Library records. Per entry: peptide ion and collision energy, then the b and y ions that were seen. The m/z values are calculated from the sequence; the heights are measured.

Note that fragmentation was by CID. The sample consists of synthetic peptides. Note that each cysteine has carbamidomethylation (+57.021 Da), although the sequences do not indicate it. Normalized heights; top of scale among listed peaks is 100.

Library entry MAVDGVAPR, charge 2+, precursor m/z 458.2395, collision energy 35
175.119  40 y1; 203.085  48 b2; 250.153  1 y5^2; 272.172  13 y2;
302.153  37 b3; 307.666  5 y6^2; 343.209  32 y3; 357.201  62 y7^2;
392.719  5 y8^2; 417.180  12 b4; 442.277  18 y4; 474.202  6 b5;
499.299  12 y5; 573.270  12 b6; 614.326  100 y6; 644.307  7 b7;
713.394  71 y7; 741.360  3 b8; 784.431  11 y8

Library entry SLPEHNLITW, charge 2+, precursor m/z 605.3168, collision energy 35
201.123  3 b2; 205.097  18 y1; 298.176  1 b3; 306.145  69 y2;
339.664  1 b6^2; 392.211  1 y6^2; 396.206  1 b7^2; 419.229  7 y3;
427.219  1 b4; 452.748  1 b8^2; 456.732  1 y7^2; 503.272  10 b9^2;
505.259  98 y8^2; 532.313  1 y4; 561.801  1 y9^2; 564.278  2 b5;
646.356  1 y5; 678.321  1 b6; 783.415  1 y6; 791.405  15 b7;
904.489  100 b8; 912.457  1 y7; 1005.536  41 b9; 1009.510  15 y8;
1122.594  1 y9

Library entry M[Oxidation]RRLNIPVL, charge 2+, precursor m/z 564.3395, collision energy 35
231.170  6 y2; 287.168  3 b4^2; 304.144  5 b2; 328.223  100 y3;
344.190  28 b5^2; 400.732  35 b6^2; 441.307  73 y4; 449.258  23 b7^2;
460.245  10 b3; 490.822  25 y8^2; 498.792  90 b8^2; 555.350  90 y5;
573.329  2 b4; 668.434  3 y6; 687.372  8 b5; 800.456  5 b6;
824.535  19 y7; 897.509  1 b7; 980.636  3 y8; 996.577  3 b8

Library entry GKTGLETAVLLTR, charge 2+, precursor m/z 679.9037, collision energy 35
276.167  12 y2; 287.171  9 b3; 344.187  4 b7^2; 344.193  4 b4;
387.248  2 y7^2; 389.251  22 y3; 429.240  4 b9^2; 457.277  16 b5;
502.335  40 y4; 508.311  3 y9^2; 542.324  2 b11^2; 586.320  18 b6;
587.346  9 y11^2; 592.848  5 b12^2; 601.403  100 y5; 651.393  29 y12^2;
672.440  43 y6; 687.367  4 b7; 758.404  16 b8; 773.488  72 y7;
857.473  20 b9; 902.531  95 y8; 970.557  19 b10; 1015.615  21 y9;
1072.636  66 y10; 1083.641  21 b11; 1173.684  78 y11; 1184.688  8 b12

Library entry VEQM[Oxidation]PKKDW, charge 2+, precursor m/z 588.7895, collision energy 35
205.097  12 y1; 229.118  17 b2; 320.124  23 y2; 337.187  2 y5^2;
357.177  20 b3; 365.184  1 b6^2; 410.705  1 y6^2; 429.231  3 b7^2;
448.219  24 y3; 474.734  68 y7^2; 486.745  100 b8^2; 504.212  24 b4;
539.255  31 y8^2; 576.314  5 y4; 601.265  1 b5; 673.367  76 y5;
729.360  5 b6; 820.402  19 y6; 857.455  27 b7; 948.461  9 y7;
972.482  26 b8; 1077.503  1 y8

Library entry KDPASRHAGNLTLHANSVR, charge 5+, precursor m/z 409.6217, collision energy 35
171.095  1 b3^2; 175.119  5 y1; 181.113  1 y3^2; 228.458  4 y6^3;
238.135  1 y4^2; 244.129  13 b2; 250.129  2 b5^2; 264.809  10 b7^3;
273.653  9 y5^2; 288.488  4 b8^3; 299.835  6 y8^3; 307.495  17 b9^3;
328.180  3 b6^2; 337.530  18 y9^3; 341.182  5 b3; 342.183  43 y6^2;
345.509  31 b10^3; 361.219  13 y3; 375.544  23 y10^3; 383.204  16 b11^3;
394.551  22 y11^3; 396.709  39 b7^2; 398.725  58 y7^2; 412.219  2 b4;
416.886  3 b12^3; 418.230  9 y12^3; 432.228  3 b8^2; 449.249  100 y8^2;
454.581  8 b13^3; 460.738  10 b9^2; 463.916  3 y13^3; 475.262  41 y4;
499.251  9 b5; 500.267  16 b14^3; 505.791  47 y9^2; 515.950  4 y14^3;
517.760  37 b10^2; 523.946  3 b15^3; 544.961  12 y15^3; 546.299  31 y5;
561.961  2 b16^3; 562.812  29 y10^2; 568.640  8 y16^3; 574.302  5 b11^2;
591.323  12 y11^2; 600.991  1 y17^3; 639.333  1 y18^3; 655.352  1 b6;
681.368  6 b13^2; 683.358  8 y6; 695.371  1 y13^2; 749.897  1 b14^2;
785.416  1 b15^2; 792.411  1 b7; 796.442  1 y7; 842.437  1 b16^2;
863.448  1 b8; 897.490  1 y8; 935.488  1 b18^2

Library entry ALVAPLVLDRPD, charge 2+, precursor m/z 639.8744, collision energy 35
185.128  3 b2; 231.098  10 y2; 284.197  17 b3; 355.234  24 b4;
357.693  1 y6^2; 387.199  8 y3; 414.235  1 y7^2; 452.287  2 b5;
462.761  30 y8^2; 498.280  22 y9^2; 502.226  19 y4; 524.829  4 b10^2;
547.814  14 y10^2; 565.371  10 b6; 573.356  2 b11^2; 604.356  1 y11^2;
615.310  24 y5; 664.439  14 b7; 714.378  15 y6; 777.523  13 b8;
827.462  3 y7; 892.550  7 b9; 924.515  100 y8; 995.552  24 y9;
1048.651  30 b10; 1094.620  10 y10; 1145.704  1 b11

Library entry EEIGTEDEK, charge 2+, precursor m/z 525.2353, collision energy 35
147.113  1 y1; 259.092  10 b2; 276.155  13 y2; 311.140  2 y5^2;
372.177  6 b3; 391.182  18 y3; 396.193  80 y7^2; 429.198  3 b4;
520.225  12 y4; 530.246  1 b5; 621.273  21 y5; 659.288  1 b6;
678.294  100 y6; 774.315  9 b7; 791.378  24 y7; 903.358  7 b8;
920.421  5 y8

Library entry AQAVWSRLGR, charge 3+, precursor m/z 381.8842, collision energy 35
173.116  1 y3^2; 175.119  1 y1; 200.103  11 b2; 232.140  1 y2;
251.166  1 y4^2; 271.140  3 b3; 294.682  1 y5^2; 345.224  1 y3;
387.722  2 y6^2; 400.214  1 b7^2; 437.256  13 y7^2; 456.756  1 b8^2;
472.775  100 y8^2; 485.267  1 b9^2; 501.326  1 y4; 536.804  2 y9^2;
556.288  1 b5; 588.358  1 y5; 643.320  1 b6; 774.437  1 y6;
799.421  1 b7

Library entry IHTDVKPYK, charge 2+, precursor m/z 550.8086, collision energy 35
234.116  14 b4^2; 251.150  56 b2; 268.166  1 y4^2; 310.176  1 y2;
352.198  7 b3; 375.213  1 y6^2; 396.224  1 b7^2; 407.229  17 y3;
425.737  2 y7^2; 467.225  12 b4; 477.756  17 b8^2; 494.267  49 y8^2;
535.324  10 y4; 566.293  8 b5; 634.392  19 y5; 694.388  6 b6;
749.419  15 y6; 791.441  1 b7; 850.467  100 y7; 954.504  7 b8;
987.526  1 y8

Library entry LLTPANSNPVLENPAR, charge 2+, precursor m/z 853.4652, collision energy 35
246.156  1 y2; 328.223  11 b3; 343.209  14 y3; 425.276  1 b4;
448.253  1 y8^2; 457.252  43 y4; 496.313  3 b5; 505.275  1 y9^2;
586.294  33 y5; 605.812  1 y11^2; 610.356  4 b6; 641.331  2 y12^2;
697.388  5 b7; 699.378  30 y6; 796.923  4 y15^2; 798.447  6 y7;
811.431  13 b8; 895.500  100 y8; 908.484  1 b9; 1007.552  12 b10;
1009.543  32 y9; 1096.575  27 y10; 1120.636  10 b11; 1210.617  23 y11;
1249.679  16 b12; 1281.655  11 y12; 1363.722  9 b13; 1378.707  50 y13;
1460.774  1 b14; 1479.755  6 y14; 1531.812  4 b15; 1592.839  1 y15

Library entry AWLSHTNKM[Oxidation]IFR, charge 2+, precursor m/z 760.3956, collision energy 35
258.124  26 b2; 322.187  12 y2; 371.208  10 b3; 435.271  17 y3;
458.240  13 b4; 463.250  9 y7^2; 531.779  39 y8^2; 543.263  45 b9^2;
575.295  77 y9^2; 582.307  24 y4; 595.299  29 b5; 599.805  66 b10^2;
631.837  100 y10^2; 673.340  6 b11^2; 696.346  58 b6; 710.402  39 y5;
724.877  30 y11^2; 810.389  9 b7; 824.445  37 y6; 925.492  76 y7;
938.484  19 b8; 1062.551  44 y8; 1085.520  27 b9; 1149.583  50 y9;
1198.604  16 b10; 1262.667  15 y10; 1345.672  11 b11